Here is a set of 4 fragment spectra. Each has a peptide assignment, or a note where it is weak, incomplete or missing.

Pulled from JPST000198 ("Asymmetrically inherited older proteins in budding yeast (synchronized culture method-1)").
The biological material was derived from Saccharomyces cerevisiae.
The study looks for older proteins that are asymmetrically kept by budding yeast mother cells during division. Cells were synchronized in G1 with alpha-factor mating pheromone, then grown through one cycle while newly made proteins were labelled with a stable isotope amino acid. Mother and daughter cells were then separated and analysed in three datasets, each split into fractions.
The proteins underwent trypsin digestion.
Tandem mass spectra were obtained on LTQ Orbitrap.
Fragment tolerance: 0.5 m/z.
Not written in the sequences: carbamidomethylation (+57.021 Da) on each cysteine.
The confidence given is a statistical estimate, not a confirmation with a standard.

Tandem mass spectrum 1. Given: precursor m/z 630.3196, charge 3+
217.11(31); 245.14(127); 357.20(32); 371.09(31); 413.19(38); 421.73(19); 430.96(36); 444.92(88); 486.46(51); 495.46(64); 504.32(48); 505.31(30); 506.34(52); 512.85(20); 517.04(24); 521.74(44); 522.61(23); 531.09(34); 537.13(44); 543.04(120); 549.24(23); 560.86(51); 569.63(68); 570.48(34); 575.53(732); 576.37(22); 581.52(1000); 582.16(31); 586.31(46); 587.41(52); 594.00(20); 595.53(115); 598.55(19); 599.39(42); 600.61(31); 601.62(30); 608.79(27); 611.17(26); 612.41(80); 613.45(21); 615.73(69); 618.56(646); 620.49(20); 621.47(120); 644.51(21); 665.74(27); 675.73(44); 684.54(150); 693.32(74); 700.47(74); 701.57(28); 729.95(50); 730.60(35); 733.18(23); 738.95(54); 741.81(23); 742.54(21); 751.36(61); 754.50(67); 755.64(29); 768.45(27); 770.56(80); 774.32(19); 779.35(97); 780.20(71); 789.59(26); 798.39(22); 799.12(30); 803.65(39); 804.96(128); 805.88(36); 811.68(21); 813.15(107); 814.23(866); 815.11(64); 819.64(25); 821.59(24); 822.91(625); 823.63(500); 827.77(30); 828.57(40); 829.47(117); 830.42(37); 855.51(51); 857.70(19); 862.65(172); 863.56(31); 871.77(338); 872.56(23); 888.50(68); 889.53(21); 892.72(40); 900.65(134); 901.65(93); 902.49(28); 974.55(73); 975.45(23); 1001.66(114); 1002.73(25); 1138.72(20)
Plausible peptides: unassigned
Neutral mass: 1887.937 Da

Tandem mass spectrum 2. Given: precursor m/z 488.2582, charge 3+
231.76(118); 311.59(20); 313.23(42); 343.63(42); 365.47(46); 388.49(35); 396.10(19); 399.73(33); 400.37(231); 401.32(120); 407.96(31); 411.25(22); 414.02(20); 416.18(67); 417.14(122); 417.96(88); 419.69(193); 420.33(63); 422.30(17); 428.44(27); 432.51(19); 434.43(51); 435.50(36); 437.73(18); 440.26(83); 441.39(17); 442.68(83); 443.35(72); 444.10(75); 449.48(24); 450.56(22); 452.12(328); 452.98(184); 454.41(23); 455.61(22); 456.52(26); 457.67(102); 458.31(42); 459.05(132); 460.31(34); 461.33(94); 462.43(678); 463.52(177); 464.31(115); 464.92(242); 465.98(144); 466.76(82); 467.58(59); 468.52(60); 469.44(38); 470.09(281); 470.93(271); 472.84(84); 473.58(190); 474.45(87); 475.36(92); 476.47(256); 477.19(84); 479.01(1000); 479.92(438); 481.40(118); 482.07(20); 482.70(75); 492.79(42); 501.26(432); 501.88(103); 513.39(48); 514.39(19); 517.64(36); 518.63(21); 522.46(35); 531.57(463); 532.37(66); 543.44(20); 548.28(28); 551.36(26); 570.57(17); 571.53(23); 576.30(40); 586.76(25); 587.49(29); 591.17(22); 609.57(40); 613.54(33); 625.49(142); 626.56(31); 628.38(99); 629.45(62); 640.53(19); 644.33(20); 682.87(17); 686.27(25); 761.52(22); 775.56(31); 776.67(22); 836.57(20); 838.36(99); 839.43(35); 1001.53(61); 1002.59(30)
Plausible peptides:
  IHVMQNDYPALR(+6.02) 40%
  something unlisted 60%
Neutral mass: 1461.753 Da
Ion assignments: 462.43: y4, 501.26: b8^2, 463.52: y4 isotope, 625.49: y5, 231.76: y4^2, 481.40: b4, 838.36: b7, 1001.53: b8, 365.47: y3, 839.43: b7 isotope, 626.56: y5 isotope, 1002.59: b8 isotope

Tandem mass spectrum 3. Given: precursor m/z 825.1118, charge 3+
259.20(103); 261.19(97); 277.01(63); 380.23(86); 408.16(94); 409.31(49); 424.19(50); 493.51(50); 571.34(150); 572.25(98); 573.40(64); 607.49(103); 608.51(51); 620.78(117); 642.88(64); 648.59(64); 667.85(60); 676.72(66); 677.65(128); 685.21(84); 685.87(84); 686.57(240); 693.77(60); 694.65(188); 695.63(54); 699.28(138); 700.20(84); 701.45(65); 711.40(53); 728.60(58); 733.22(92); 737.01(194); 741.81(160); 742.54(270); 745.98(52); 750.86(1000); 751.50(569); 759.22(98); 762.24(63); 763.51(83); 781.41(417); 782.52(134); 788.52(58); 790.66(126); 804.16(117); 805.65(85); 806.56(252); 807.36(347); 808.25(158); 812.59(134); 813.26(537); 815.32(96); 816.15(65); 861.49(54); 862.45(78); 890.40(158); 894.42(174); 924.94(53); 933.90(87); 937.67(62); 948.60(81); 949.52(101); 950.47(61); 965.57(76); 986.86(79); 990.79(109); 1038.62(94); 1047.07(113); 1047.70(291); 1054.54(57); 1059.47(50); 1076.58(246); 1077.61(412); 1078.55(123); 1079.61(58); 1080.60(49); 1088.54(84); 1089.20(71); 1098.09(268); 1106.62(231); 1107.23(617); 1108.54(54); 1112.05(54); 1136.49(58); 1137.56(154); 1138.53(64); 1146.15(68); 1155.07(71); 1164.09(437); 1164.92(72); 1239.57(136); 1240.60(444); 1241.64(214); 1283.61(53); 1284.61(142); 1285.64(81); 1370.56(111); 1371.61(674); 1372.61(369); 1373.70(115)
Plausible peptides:
  QVEVPK(+6.02)YSSQNEAILSTVEALR(+6.02) 25%
  something unlisted 75%
Neutral mass: 2472.314 Da
Ion assignments: 1164.09: y21-18^2, 781.41: y7, 894.42: y8, 890.40: b16^2, 812.59: y15^2, 782.52: y7 isotope, 790.66: b14^2, 990.79: b18^2, 937.67: b8

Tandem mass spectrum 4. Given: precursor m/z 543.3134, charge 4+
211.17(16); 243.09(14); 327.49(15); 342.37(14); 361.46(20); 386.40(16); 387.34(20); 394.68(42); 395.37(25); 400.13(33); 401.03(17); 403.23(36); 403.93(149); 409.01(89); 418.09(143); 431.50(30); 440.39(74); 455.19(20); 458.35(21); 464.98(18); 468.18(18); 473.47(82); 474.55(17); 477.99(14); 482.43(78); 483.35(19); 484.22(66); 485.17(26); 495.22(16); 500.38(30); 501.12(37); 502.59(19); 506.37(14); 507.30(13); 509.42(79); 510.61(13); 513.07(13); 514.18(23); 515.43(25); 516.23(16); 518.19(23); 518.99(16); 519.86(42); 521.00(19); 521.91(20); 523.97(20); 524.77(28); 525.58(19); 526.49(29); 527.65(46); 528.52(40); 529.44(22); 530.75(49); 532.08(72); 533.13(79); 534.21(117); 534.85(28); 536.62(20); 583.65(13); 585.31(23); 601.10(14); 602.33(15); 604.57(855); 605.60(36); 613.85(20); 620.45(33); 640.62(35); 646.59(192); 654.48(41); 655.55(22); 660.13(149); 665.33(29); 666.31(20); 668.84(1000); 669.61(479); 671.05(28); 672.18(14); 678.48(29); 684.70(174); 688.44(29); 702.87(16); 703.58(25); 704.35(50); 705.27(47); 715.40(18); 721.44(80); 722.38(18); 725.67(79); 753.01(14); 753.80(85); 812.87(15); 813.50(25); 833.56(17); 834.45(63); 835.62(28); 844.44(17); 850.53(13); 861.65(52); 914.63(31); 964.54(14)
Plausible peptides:
  LNK(+6.02)EETIELAR(+6.02)PVLQQDR(+6.02) 85%
  something unlisted 15%
Formula: C74[13C]18H158N28O31 | Monoisotopic mass: 2169.2252 Da | Share of listed intensity explained: 51% | Taxon: Saccharomyces cerevisiae | Neutral mass: 2169.224 Da
Ion assignments: 668.84: y11^2, 604.57: y10^2, 646.59: b11-18^2, 660.13: y11-18^2, 418.09: b7^2, 534.21: y4-18, 409.01: b7-18^2, 753.80: b13^2, 473.47: b4-18 or b8-18^2, 721.44: b6, 725.67: y12^2, 834.45: b7, 861.65: y7, 620.45: b5, 665.33: y5, 835.62: b7 isotope, 722.38: b6 isotope